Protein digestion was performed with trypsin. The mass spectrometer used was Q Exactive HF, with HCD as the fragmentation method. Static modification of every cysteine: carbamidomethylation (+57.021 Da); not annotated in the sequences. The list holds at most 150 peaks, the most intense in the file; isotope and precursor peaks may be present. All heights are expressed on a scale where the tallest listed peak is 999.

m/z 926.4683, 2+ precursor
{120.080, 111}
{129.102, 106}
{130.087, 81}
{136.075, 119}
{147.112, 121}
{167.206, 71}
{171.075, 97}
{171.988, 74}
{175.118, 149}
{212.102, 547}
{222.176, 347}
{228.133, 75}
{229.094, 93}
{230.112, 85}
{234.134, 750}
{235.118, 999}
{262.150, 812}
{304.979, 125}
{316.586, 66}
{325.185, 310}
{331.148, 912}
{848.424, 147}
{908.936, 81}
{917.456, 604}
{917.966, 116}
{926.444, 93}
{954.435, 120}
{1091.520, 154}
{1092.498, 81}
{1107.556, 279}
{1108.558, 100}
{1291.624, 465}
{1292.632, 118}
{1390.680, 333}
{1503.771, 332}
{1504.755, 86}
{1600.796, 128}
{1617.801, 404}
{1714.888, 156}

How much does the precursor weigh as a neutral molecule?
Subtract 1.00728 from the m/z and multiply the result by 2: 1850.922 Da.

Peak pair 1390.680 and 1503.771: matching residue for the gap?
The gap is 113.091, which matches leucine or isoleucine (L/I), residue mass 113.084.

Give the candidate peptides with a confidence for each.
HPNIVSLQDVLMQDSR, 99%

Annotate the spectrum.
y(1) at 175.12 | PN internal at 212.10 | NI internal at 228.13 | b(2) at 235.12 | y(2) at 262.15 | PNI internal at 325.19 | b(3)-18 at 331.15 | y(7) at 848.42 | precursor-18^2+ at 917.46 | y(9) at 1091.52 | y(11) at 1291.62 | y(11) iso1 at 1292.63 | y(12) at 1390.68 | y(13) at 1503.77 | y(14)-17 at 1600.80 | y(14) at 1617.80 | y(15) at 1714.89

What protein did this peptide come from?
Cyclin-dependent kinase 1 (Cdk1, P11440), residues 60 to 75.

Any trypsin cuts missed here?
None.

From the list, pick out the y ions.
y1, y2, y7, y9, y11, y12, y13, y14 and y15.

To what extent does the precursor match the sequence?
Compared with the calculated m/z (926.4727), the error amounts to -4.8 ppm.